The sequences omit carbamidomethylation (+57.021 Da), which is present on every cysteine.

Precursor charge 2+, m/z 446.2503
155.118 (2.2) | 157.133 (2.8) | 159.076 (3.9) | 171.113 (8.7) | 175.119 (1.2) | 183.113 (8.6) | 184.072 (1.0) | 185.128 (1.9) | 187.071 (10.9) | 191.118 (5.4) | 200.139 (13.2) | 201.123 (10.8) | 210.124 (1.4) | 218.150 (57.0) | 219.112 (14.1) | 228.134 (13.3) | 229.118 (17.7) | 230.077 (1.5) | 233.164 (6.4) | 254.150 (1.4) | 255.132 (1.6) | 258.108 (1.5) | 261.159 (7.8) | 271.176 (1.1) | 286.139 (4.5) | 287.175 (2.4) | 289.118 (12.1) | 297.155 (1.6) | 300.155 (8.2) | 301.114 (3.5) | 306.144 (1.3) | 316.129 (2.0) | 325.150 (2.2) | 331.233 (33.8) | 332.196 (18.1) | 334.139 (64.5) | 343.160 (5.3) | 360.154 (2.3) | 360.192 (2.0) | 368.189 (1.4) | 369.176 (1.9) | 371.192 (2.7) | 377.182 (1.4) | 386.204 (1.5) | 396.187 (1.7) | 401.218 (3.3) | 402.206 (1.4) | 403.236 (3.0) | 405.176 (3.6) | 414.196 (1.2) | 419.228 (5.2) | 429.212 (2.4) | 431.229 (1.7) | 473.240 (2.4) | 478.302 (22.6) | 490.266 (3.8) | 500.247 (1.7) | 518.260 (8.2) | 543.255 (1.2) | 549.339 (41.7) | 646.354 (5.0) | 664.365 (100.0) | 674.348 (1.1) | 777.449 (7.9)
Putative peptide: GGLDAFLAK
Est. probability: 0.99
Precursor mass error: -0.1 ppm
Intensity explained: 85%
Bond coverage: 6 of 8
Source protein: Large ribosomal subunit protein bL28 (rpmB, Q5LUS9)
Precursor neutral mass: 890.486 Da
Assignments: int(LA-CO) = 157.133, int(DA-CO) = 159.076, int(GL) = 171.113, int(LA) = 185.128, int(DA) = 187.071, int(AF-CO) = 191.118, a3 = 200.139, y2-NH3 = 201.123, b3-H2O = 210.124, y2 = 218.150, int(AF) = 219.112, b3 = 228.134, int(LD) = 229.118, int(FL-CO) = 233.164, int(FL) = 261.159, int(GLD) = 286.139, int(LDA) = 300.155, b4-H2O = 325.150, y3 = 331.233, int(AFL) = 332.196, int(DAF) = 334.139, b4 = 343.160, a5 = 386.204, b5-H2O = 396.187, int(AFLA) = 403.236, b5 = 414.196, y4 = 478.302, b6-H2O = 543.255, y5 = 549.339, y6-H2O = 646.354, y6 = 664.365, b7 = 674.348, y7 = 777.449

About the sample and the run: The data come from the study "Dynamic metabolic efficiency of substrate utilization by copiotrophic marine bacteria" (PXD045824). Species in the dataset: Alteromonas macleodii and Ruegeria pomeroyi DSS-3. Protease for the digest: trypsin. The mass spectrometer was Orbitrap Fusion.